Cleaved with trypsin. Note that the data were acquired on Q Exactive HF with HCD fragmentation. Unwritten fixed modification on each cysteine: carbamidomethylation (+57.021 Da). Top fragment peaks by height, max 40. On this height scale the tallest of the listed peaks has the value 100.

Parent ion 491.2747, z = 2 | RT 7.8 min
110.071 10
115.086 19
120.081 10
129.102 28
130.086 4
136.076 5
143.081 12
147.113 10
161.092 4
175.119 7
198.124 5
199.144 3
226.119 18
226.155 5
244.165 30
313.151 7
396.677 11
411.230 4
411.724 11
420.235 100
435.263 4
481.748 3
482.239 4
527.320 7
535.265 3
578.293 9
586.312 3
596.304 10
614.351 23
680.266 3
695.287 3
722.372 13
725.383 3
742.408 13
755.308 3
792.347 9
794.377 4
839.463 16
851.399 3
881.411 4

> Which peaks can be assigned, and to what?
y1+ 147.113
y2+ 244.165
y5+ 527.320
y6+ 614.351
y7+ 742.408
y8+ 839.463
y8++ 420.235
b2+ 143.081
y1-H2O+ 129.102
y1-NH3+ 130.086
y2-H2O+ 226.155
y7-NH3+ 725.383
y8-H2O++ 411.230
y8-NH3++ 411.724
a2+ 115.086
internal PQ-CO 198.124
internal PQ 226.119
internal PQS 313.151
internal PQSPSV 596.304

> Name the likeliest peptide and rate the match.
#1 AAPQSPSVPK (0.90)

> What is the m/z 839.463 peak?
m/z 839.463 is due to y8+, that is, the last 8 residues (PQSPSVPK), charge 1+.